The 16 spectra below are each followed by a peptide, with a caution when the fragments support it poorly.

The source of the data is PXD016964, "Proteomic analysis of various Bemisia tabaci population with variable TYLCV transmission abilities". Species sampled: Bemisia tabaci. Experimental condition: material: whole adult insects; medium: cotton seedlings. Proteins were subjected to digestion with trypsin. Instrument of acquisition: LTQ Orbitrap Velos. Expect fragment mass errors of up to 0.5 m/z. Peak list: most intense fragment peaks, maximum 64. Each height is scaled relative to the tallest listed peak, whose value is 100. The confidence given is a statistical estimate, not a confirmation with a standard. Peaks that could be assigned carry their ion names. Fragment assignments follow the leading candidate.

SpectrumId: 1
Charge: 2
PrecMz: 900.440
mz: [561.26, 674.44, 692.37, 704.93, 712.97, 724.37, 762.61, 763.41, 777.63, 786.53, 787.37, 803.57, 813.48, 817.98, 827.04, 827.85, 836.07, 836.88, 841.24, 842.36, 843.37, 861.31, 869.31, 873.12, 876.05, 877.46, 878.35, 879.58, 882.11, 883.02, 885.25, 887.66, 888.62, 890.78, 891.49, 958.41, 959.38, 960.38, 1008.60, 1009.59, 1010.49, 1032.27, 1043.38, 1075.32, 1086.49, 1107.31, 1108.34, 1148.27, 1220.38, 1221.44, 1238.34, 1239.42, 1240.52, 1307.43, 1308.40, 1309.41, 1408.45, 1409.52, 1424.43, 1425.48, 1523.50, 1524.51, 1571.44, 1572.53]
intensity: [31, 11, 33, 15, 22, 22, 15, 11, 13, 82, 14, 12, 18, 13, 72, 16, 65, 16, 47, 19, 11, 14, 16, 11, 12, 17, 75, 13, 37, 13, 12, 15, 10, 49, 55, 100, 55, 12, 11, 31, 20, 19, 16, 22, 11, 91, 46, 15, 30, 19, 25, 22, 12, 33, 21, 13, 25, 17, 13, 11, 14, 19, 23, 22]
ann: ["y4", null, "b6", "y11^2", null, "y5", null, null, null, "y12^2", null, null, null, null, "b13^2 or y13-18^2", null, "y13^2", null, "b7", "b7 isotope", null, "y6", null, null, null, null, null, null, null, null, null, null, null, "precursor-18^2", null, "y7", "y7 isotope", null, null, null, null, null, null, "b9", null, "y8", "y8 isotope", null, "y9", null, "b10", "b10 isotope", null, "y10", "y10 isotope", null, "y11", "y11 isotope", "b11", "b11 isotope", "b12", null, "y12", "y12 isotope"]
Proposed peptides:
  KVYTSLC(mmts)PHYWVEK isolated at M+1 | almost certain
Theoretical neutral mass: 1797.8582 Da
Observed mass: 1798.865 Da (M+1 peak)
Order taken from the database: E13-K14

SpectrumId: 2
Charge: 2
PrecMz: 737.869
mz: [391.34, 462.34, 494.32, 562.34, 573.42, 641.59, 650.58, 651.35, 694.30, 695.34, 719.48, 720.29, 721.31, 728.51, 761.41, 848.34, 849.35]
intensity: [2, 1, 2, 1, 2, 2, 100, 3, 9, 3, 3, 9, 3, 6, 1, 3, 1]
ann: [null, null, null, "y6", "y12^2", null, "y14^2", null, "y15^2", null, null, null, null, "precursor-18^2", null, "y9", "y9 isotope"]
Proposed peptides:
  SSPGPSLSAQGGVSSR isolated at M+1 | highly likely
Theoretical neutral mass: 1472.7219 Da
Observed mass: 1473.723 Da (M+1 peak)
Order taken from the database: P3-G4, P5-L7, S8-Q10, G11-R16

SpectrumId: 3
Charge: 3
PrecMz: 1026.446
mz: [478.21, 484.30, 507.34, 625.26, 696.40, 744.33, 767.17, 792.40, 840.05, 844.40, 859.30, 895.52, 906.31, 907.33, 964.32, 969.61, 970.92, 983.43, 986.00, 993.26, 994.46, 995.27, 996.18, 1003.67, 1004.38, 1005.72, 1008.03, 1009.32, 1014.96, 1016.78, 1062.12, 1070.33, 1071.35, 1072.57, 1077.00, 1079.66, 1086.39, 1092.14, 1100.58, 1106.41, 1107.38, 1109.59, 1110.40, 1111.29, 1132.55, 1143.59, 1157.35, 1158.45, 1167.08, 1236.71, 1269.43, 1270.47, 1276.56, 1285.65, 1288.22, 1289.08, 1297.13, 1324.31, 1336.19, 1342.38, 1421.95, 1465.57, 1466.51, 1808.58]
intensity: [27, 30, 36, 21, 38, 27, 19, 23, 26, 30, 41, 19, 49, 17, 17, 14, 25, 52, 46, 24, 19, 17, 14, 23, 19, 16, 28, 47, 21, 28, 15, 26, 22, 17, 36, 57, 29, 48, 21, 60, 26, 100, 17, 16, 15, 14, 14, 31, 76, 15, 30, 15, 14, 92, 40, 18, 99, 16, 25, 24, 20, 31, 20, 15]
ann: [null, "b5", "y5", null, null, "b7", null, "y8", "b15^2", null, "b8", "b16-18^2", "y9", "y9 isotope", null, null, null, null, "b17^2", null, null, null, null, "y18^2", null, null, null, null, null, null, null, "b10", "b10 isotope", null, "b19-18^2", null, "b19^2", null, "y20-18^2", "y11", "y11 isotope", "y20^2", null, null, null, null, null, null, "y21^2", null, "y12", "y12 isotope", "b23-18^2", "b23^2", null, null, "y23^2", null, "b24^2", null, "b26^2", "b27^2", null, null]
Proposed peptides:
  AADPEPYDPNPSYNFEYSINDAVTGDSK isolated at M+1 | more likely than not
  AADPEPYDPN(deam)PSYNFEYSINDAVTGDSK | less likely
  AADPEPYDPNPSYN(deam)FEYSINDAVTGDSK | less likely
Observed mass: 3076.316 Da (M+1 peak)

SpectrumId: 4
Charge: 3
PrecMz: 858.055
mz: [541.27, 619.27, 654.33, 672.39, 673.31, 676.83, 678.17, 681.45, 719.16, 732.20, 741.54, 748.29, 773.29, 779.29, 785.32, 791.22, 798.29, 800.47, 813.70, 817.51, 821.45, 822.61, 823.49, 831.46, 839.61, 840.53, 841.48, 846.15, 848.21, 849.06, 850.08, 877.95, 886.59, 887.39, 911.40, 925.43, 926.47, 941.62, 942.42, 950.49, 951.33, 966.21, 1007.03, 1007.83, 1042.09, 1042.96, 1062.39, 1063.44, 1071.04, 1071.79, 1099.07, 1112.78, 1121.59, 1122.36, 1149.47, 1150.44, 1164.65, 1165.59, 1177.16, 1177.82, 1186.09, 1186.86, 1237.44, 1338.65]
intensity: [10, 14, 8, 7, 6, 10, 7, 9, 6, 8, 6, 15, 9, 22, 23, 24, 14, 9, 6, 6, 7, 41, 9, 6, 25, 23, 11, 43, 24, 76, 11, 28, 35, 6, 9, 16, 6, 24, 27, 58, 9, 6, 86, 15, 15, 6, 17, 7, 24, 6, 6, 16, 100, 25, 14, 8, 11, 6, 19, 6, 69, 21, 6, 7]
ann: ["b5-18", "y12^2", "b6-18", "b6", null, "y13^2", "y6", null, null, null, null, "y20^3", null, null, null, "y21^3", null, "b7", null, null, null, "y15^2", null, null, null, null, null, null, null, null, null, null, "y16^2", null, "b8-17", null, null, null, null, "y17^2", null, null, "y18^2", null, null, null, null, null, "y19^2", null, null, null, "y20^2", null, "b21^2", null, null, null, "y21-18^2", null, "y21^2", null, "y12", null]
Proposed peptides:
  SLETQLQQYQDGSQDGDSDSNKK isolated at M+1 | almost certain
Theoretical neutral mass: 2570.1368 Da
Observed mass: 2571.143 Da (M+1 peak)
Order taken from the database: S1-L2, Y9-Q10, G12-D17, S18-N21

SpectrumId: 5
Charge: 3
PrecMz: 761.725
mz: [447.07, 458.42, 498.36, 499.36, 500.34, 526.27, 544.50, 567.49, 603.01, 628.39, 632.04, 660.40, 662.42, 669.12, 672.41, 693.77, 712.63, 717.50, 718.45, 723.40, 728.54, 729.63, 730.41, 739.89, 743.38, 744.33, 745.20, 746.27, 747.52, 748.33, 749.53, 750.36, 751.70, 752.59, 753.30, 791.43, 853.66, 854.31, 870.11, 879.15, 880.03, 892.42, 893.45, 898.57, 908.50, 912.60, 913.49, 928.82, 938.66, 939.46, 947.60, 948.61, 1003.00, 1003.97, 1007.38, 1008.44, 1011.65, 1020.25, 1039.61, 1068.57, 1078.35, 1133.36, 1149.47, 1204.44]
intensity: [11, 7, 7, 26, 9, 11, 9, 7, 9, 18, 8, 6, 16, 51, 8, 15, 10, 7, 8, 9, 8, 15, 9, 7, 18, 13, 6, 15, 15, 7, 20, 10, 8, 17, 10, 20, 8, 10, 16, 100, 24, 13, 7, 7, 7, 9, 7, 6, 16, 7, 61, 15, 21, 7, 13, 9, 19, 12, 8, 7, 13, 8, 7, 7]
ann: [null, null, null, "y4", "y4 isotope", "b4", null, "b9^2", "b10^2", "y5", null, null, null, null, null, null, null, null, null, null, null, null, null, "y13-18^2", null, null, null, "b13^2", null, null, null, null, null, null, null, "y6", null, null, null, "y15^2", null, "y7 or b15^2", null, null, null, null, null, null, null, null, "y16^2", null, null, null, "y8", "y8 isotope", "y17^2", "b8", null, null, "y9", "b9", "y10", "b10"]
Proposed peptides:
  FIQHPYAYLAADTYEPVRK isolated at M+1 | almost certain
Theoretical neutral mass: 2281.1532 Da
Observed mass: 2282.153 Da (M+1 peak)
Order taken from the database: F1-I2, P5-Y8, D12-T13, P16-K19

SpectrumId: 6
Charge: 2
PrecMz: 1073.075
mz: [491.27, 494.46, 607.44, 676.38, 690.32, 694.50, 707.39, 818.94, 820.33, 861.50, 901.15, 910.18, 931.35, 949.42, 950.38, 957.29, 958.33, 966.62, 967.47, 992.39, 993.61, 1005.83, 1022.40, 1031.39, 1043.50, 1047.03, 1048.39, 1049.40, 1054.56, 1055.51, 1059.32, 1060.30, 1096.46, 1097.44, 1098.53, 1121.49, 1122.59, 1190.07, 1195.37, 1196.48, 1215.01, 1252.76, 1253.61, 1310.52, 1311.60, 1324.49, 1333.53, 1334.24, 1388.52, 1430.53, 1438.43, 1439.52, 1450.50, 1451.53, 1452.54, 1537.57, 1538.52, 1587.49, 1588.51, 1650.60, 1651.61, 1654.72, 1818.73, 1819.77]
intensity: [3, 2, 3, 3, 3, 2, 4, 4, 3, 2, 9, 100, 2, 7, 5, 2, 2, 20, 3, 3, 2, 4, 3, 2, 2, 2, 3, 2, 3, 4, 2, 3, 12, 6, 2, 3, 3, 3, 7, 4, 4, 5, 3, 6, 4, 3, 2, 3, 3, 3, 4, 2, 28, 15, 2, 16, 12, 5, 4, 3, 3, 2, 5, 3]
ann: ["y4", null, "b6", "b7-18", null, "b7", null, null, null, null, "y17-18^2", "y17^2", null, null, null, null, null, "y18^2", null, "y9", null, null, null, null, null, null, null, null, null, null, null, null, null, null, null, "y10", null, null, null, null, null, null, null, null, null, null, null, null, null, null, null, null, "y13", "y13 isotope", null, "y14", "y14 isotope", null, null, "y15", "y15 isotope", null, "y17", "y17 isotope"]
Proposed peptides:
  VLLPALSPTMEMGTIVSWAK isolated at M+1 | almost certain
Theoretical neutral mass: 2143.1421 Da
Observed mass: 2144.135 Da (M+1 peak)
Order taken from the database: V1-L2, P4-A5, P8-M10, M12-V16, S17-K20

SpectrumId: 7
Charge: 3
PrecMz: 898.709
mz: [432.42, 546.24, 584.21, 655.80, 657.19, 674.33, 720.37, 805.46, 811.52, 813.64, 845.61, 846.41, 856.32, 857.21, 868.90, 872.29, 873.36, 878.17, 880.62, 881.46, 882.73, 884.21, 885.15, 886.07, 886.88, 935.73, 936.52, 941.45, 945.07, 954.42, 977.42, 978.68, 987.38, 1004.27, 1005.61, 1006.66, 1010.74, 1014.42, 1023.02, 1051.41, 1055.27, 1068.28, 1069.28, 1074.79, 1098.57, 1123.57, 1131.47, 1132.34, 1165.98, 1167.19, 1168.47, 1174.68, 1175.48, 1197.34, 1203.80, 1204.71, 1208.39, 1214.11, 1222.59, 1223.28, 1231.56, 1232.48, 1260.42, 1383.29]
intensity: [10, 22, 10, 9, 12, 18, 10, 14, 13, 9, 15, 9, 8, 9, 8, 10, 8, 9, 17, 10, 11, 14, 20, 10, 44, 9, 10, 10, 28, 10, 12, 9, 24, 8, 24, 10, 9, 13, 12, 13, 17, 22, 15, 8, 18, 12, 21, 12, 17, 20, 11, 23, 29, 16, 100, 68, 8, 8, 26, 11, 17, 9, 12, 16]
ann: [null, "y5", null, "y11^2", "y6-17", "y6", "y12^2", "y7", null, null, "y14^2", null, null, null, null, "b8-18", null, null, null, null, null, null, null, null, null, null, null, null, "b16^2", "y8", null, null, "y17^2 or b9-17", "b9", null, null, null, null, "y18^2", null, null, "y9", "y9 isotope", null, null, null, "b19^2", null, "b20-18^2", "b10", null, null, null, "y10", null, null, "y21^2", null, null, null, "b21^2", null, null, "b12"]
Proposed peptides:
  QC(mmts)IEEAGLNYSEIENC(mmts)MQNSLGR isolated at M+1 | highly likely
Theoretical neutral mass: 2692.1060 Da
Observed mass: 2693.105 Da (M+1 peak)
Order taken from the database: Q1-C2, I3-E5, A6-N9, S20-L21, G22-R23

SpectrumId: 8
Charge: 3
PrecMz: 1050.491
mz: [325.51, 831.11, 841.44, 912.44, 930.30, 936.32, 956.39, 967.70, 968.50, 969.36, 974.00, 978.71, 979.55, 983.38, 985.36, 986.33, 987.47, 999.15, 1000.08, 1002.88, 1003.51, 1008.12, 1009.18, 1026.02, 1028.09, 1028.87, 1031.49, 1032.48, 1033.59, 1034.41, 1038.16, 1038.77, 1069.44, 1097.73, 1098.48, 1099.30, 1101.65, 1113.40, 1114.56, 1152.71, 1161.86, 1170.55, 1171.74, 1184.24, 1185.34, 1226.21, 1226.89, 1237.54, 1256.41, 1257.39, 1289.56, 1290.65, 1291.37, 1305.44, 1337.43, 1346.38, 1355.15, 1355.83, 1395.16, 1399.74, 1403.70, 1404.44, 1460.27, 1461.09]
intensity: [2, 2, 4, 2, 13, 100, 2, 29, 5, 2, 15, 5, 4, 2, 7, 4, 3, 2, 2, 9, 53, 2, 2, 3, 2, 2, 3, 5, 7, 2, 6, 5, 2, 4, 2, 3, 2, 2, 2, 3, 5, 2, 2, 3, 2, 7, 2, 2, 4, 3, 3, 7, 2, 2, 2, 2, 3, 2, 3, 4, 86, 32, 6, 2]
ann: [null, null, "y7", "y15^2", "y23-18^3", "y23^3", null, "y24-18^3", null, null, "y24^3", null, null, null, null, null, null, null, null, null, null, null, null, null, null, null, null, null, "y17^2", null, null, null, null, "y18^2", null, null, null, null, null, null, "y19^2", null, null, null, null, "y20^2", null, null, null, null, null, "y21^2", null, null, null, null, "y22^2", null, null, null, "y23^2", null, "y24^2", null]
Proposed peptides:
  Q(deam)TIPEEEQQEIYAELYTELHQQDASR | more likely than not
  QTIPEEEQQEIYAELYTELHQQDASR isolated at M+1 | less likely
Observed mass: 3148.451 Da

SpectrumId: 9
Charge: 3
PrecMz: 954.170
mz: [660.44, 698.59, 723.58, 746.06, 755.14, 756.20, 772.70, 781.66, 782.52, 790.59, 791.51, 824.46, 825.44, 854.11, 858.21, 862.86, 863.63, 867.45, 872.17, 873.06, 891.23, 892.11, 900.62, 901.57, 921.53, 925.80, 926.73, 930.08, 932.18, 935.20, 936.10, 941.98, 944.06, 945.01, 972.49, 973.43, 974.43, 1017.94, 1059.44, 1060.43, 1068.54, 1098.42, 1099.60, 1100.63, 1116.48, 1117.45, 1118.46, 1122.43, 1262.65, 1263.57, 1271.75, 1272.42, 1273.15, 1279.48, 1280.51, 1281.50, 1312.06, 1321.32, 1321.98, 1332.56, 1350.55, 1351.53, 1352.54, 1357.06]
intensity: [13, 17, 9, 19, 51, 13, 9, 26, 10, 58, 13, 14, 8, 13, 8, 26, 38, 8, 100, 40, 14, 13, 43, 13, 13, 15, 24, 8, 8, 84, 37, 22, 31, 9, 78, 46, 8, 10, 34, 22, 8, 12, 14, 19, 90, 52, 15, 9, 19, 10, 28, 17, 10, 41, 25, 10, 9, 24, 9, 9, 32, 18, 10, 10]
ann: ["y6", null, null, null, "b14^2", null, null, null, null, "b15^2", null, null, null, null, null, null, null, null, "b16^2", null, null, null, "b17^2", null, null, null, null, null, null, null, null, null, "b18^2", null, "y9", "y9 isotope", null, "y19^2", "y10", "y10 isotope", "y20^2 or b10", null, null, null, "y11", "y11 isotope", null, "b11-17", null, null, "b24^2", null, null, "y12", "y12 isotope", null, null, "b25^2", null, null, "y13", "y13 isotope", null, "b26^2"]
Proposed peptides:
  ATSPRPLTPM(ox)AQQIAYGSPTNPFVVAK isolated at M+2 | highly likely
Theoretical neutral mass: 2857.4796 Da
Observed mass: 2859.488 Da (M+2 peak)
Order taken from the database: A1-T8, P9-I14, P19-N21, P22-V24

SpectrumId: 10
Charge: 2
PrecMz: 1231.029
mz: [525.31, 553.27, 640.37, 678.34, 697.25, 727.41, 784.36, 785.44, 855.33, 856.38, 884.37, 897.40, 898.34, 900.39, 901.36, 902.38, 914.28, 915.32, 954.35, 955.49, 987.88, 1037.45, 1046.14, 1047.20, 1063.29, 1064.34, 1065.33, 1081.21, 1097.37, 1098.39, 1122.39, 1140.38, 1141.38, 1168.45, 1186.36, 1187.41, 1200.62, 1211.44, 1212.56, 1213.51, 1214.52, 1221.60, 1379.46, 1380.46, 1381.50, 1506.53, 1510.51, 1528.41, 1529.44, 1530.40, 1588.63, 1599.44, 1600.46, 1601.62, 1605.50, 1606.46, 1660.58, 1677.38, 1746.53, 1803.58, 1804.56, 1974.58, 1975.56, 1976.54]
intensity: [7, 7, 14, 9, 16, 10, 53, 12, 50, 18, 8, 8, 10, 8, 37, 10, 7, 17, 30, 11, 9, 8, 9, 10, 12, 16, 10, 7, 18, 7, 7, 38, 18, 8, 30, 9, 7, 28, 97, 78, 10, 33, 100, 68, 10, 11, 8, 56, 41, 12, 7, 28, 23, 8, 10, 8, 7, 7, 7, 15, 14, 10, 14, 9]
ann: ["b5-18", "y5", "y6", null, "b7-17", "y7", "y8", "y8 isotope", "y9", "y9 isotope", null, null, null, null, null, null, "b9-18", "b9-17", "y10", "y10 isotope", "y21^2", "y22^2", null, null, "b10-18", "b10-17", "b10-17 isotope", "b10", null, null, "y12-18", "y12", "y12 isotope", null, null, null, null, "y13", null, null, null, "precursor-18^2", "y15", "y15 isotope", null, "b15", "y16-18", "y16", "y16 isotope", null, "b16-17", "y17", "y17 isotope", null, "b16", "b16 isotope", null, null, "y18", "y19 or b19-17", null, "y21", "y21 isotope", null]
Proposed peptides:
  QEEVGNGFAC(mmts)PAAGEVAGSSGSFSR isolated at M+1 | highly likely
Theoretical neutral mass: 2459.0482 Da
Observed mass: 2460.043 Da (M+1 peak)
Order taken from the database: Q1-E3, G5-G7, P11-A12, G14-E15, G21-R25

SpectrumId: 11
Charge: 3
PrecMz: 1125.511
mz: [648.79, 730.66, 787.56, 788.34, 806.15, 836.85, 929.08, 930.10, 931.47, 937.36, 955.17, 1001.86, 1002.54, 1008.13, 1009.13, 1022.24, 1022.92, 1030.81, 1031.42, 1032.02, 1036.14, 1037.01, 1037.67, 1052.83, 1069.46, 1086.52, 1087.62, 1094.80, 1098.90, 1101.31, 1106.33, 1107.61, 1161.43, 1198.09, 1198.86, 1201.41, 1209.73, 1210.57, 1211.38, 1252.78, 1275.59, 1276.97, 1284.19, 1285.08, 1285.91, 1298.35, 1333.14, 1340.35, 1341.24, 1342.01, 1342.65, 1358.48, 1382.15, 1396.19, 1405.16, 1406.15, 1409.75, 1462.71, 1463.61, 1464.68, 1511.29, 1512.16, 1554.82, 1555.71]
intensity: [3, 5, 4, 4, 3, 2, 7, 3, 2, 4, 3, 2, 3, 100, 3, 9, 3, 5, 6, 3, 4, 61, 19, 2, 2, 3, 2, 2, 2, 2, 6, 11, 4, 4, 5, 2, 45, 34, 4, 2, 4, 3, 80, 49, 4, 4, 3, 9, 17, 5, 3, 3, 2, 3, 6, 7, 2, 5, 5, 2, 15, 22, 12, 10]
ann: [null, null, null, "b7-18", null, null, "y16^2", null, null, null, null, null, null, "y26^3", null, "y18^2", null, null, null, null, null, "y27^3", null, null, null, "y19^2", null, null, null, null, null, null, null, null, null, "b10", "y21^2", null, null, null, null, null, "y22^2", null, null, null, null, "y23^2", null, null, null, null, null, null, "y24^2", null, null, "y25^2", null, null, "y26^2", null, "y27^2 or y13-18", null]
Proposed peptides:
  TYSPDEIC(mmts)PC(mmts)EGEGQVLYNYRPPLPLGNR isolated at M+2 | almost certain
Theoretical neutral mass: 3371.5083 Da
Observed mass: 3373.511 Da (M+2 peak)
Order taken from the database: T1-Y2, P9-C10, G12-E13, G14-R29

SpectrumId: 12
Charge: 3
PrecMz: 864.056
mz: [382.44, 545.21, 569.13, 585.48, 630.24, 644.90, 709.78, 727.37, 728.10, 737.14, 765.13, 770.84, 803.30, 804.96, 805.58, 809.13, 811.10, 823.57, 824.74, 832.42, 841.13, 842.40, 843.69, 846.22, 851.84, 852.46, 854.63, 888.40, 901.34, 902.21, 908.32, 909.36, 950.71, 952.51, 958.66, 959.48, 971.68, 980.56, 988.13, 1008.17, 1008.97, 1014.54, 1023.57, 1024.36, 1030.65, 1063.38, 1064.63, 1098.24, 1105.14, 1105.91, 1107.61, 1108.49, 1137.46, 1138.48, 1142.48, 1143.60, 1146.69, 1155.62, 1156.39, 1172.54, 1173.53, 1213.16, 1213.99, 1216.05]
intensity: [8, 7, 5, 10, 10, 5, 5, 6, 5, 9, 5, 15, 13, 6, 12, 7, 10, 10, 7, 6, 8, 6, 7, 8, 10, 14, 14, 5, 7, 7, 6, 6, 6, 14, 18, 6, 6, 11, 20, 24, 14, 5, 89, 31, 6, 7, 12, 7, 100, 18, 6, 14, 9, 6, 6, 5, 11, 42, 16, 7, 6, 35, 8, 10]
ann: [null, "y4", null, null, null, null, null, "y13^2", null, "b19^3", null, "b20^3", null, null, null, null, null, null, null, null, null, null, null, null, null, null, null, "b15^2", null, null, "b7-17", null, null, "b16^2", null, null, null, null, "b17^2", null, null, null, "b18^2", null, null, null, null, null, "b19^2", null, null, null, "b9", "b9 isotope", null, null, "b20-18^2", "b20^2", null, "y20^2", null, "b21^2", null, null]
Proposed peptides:
  MDYYRPVLVN(deam)GNQHSQAAYTDF | about even
  MDYYRPVLVNGN(deam)QHSQAAYTDF | less likely
  MDYYRPVLVNGNQ(deam)HSQAAYTDF | less likely
Observed mass: 2589.146 Da

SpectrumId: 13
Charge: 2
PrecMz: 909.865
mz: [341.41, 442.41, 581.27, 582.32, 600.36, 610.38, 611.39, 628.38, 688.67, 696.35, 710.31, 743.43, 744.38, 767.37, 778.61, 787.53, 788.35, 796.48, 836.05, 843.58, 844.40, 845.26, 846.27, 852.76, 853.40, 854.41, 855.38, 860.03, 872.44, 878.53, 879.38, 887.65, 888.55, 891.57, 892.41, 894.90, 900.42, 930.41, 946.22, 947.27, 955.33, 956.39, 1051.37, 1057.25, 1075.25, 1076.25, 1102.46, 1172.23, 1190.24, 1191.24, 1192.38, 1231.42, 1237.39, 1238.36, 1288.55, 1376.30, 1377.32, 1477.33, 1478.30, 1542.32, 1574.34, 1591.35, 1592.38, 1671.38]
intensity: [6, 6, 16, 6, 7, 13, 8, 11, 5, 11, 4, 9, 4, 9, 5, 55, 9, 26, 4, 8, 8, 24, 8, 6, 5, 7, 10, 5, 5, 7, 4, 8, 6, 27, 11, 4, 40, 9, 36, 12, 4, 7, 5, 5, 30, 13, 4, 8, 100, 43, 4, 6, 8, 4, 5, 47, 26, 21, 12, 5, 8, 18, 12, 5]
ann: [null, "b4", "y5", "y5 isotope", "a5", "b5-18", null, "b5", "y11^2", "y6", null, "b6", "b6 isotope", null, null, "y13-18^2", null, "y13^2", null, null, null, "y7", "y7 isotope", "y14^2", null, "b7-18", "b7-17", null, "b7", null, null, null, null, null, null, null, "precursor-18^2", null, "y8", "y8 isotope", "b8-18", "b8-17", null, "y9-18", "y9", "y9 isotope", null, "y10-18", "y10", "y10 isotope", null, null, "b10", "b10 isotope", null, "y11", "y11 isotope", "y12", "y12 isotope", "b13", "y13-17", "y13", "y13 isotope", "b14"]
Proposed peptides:
  ILNTWDETC(mmts)DGC(mmts)VEK isolated at M+1 | almost certain
Theoretical neutral mass: 1816.7140 Da
Observed mass: 1817.715 Da (M+1 peak)
Order taken from the database: G11-V13

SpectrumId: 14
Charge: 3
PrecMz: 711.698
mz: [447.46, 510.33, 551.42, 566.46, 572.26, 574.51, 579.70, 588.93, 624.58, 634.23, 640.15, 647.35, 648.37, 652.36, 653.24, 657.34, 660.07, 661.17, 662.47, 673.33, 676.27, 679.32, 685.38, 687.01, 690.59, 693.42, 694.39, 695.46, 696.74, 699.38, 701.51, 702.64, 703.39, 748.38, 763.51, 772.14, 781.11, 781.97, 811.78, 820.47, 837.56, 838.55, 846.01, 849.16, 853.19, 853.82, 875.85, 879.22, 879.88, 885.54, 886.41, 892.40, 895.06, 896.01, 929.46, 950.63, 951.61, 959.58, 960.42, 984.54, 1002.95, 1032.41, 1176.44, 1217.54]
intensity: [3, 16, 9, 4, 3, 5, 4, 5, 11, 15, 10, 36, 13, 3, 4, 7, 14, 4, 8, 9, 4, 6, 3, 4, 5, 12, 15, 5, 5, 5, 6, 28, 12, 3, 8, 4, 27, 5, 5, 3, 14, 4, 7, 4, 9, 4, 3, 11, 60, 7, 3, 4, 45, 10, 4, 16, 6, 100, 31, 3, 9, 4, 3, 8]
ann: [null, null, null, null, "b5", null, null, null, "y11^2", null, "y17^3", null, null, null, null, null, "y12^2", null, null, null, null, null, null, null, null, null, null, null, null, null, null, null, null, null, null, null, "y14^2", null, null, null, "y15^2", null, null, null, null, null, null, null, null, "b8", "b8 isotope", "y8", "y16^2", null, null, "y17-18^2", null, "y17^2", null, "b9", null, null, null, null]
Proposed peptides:
  DVEDLELAVQKSDQDKATK isolated at M+1 | almost certain
Theoretical neutral mass: 2131.0645 Da
Observed mass: 2132.072 Da (M+1 peak)
Order taken from the database: D1-V2, E6-L7, Q10-K11, S12-K19

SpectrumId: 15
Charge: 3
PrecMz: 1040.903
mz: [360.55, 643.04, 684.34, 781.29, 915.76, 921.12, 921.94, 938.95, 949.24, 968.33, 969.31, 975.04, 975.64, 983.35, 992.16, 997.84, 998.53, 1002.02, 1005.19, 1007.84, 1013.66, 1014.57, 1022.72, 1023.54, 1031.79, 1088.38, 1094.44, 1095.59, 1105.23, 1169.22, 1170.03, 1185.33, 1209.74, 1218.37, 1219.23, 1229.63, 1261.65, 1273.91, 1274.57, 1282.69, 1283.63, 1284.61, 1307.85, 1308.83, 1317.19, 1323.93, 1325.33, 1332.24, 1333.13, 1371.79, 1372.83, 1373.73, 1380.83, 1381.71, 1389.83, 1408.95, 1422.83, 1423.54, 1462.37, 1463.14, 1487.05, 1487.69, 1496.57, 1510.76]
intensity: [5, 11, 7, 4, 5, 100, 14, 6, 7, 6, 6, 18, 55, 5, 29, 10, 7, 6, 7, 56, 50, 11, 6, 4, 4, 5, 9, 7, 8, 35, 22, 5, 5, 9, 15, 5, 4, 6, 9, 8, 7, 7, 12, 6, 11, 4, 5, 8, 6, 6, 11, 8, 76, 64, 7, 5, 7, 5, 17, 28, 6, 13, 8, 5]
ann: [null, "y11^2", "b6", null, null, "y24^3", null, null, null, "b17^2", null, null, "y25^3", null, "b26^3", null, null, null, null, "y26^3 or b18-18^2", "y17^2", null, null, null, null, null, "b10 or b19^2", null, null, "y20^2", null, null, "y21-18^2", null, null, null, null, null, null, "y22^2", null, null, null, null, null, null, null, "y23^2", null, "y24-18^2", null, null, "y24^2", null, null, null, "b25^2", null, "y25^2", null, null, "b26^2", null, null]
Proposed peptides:
  VPYPVQVPVDRPYPVEVPRPYPVTVEK isolated at M+1 | almost certain
Theoretical neutral mass: 3118.6855 Da
Observed mass: 3119.687 Da (M+1 peak)
Order taken from the database: V1-P2, P8-D10, R11-E16, P18-V25

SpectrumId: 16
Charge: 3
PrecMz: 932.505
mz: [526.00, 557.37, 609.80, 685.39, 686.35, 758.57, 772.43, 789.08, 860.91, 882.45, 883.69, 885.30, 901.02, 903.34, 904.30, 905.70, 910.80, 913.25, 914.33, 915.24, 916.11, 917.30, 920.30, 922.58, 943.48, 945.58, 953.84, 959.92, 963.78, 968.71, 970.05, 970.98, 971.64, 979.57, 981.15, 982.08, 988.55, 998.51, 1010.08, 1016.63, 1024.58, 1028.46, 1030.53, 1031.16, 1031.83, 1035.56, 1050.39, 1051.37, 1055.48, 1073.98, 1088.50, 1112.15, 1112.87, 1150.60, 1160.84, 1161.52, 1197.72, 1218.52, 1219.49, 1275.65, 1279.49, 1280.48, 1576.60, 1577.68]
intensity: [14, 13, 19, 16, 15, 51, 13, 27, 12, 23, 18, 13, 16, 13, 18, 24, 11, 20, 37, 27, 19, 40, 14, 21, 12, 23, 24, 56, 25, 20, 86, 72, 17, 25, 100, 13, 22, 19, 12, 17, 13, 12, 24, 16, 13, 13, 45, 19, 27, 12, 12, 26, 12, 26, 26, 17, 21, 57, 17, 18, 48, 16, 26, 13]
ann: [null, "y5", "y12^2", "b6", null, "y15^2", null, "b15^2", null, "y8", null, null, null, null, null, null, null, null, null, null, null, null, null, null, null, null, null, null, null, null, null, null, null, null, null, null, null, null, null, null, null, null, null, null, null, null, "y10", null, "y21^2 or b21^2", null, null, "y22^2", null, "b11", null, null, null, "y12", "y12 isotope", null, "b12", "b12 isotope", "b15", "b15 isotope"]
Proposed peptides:
  VPVFEIPPTAVEPEAPAPAPVEPAEIK isolated at M+1 | highly likely
Theoretical neutral mass: 2793.4840 Da
Observed mass: 2794.493 Da (M+1 peak)
Order taken from the database: V1-E5, P7-V11, P13-A15, P16-A17, P18-A19, P20-E22, P23-K27